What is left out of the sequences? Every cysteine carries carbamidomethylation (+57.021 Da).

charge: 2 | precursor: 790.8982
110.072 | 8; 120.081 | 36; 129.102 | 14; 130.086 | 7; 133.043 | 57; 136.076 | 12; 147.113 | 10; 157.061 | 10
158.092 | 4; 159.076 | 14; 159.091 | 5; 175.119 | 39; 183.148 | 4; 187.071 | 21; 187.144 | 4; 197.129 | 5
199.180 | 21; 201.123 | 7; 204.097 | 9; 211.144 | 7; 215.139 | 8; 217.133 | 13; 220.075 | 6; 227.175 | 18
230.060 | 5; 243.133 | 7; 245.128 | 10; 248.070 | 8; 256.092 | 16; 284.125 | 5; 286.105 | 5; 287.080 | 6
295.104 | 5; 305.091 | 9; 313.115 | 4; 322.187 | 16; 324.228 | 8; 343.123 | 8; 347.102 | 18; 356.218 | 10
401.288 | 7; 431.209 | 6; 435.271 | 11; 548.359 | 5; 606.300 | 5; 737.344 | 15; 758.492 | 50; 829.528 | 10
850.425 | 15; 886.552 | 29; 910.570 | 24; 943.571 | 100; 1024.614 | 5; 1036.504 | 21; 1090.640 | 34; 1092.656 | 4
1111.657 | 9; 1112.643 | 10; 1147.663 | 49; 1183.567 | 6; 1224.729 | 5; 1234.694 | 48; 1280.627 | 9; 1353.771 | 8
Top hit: DACSGFGGAPLLLFR
Chance of being right: 99%
Modifications: only the fixed ones
Calculated monoisotopic mass: 1579.7817 Da
Matched intensity: 65%
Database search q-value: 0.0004
Neutral mass: 1579.782 Da
Residues whose order the peaks leave open: D1-A2, P10-L11
Peak assignments:
120.081 → imm. F
133.043 → imm. C(cam)
158.092 → y1-NH3+
159.076 → a2+
175.119 → y1+
183.148 → int. PL-CO
187.071 → b2+
199.180 → int. LL-CO
211.144 → int. PL
220.075 → int. CS-CO
227.175 → int. LL
230.060 → int. CS-H2O
248.070 → int. CS
287.080 → int. CSG-H2O
305.091 → int. CSG
322.187 → y2+
324.228 → int. PLL
347.102 → b3+
435.271 → y3+
548.359 → y4+
758.492 → y6+
829.528 → y7+
886.552 → y8+
943.571 → y9+
1090.640 → y10+
1147.663 → y11+
1234.694 → y12+

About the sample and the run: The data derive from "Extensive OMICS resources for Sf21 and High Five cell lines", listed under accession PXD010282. The study's record names Spodoptera frugiperda and Trichoplusia ni. Sample conditions: strain: Sf21; material: cells; extract: tryptic peptides, high pH reversed-phase prefractionated; method: MaxQuant Andromeda peak list, HCD FTMS. The digest was prepared with trypsin. Fragments with a clear isotope pattern were recalculated as singly charged ions.